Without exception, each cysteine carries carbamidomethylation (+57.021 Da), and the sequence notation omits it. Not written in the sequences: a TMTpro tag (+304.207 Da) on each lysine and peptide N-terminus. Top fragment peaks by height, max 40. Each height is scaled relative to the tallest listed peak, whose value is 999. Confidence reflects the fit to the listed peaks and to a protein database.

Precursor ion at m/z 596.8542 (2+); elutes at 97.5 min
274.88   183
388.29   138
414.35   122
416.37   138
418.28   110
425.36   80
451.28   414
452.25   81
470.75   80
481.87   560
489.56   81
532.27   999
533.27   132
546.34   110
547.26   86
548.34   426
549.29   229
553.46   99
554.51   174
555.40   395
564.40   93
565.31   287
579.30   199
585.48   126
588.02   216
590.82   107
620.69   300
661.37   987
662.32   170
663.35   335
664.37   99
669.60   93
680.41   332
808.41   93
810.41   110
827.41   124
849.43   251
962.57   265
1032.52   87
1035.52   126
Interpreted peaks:
- y4, 532.27
- b2 +QI, 546.34
- b3 +D, 661.37
- b4 +F, 808.41
- precursor-H2O++, 588.02
- y4 M+1, 533.27
- b3 M+1, 662.32
Peptide call: QIDFPLR
Reliability: 60%
Runners-up: n/a
Neutral mass: 1191.694 Da

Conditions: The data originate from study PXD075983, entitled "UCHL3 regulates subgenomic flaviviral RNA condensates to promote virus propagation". The sample derives from Homo sapiens. The digest was prepared with trypsin. The mass spectrometer used was Q Exactive HF, with CID as the fragmentation method. MS2 resolution: low (0.5 m/z tolerance).